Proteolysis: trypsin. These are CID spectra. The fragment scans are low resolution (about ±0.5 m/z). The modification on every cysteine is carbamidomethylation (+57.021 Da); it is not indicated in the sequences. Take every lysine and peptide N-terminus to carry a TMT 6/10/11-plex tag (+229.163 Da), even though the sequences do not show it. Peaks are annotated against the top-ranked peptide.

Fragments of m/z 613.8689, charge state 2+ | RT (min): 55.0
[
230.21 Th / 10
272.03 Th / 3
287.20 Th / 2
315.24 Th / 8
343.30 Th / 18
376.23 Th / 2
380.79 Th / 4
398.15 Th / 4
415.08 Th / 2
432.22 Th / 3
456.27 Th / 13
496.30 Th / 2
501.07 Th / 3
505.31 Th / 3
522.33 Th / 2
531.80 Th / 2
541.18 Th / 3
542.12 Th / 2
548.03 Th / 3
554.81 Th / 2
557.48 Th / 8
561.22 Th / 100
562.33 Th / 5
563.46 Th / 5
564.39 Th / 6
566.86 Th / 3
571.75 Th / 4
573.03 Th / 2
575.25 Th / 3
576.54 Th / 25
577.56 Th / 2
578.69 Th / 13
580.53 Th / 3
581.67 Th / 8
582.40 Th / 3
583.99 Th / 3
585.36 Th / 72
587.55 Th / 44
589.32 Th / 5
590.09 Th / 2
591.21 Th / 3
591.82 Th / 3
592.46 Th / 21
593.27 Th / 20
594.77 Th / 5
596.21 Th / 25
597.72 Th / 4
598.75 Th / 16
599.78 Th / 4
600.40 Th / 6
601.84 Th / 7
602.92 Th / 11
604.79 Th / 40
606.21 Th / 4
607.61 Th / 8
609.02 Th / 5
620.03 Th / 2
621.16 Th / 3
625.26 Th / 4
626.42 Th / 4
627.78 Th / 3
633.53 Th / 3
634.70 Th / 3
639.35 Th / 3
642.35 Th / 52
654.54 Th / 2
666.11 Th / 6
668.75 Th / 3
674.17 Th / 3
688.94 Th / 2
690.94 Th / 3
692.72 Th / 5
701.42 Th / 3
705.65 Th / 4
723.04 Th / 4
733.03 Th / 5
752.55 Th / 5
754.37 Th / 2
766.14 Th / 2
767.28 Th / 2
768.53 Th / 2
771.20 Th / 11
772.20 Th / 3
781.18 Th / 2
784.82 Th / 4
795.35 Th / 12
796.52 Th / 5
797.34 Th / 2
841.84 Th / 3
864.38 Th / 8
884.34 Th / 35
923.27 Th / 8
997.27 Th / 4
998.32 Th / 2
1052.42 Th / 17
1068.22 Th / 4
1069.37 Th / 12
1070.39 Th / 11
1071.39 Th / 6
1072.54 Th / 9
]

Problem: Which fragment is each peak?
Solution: {"y3 +QER": 432.22, "y5 +PL": 642.35, "y6 +E": 771.20, "y7 +L": 884.34, "b1 +L": 343.30, "b2 +L": 456.27, "b3 +E": 585.36, "b5 +PL": 795.35, "b7 +QE": 1052.42, "y5-NH3": 625.26, "a1": 315.24, "a3": 557.48, "precursor-H2O++": 604.79, "y6 iso1": 772.20, "b5 iso1": 796.52}

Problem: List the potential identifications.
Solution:
1) LLEPLQER (98%)

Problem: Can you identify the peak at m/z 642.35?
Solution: m/z 642.35: y5, the last 5 residues (PLQER), charge 1+.

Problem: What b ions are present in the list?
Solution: b1, b2, b3, b5 and b7.

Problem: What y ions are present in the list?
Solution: y3, y5, y6 and y7.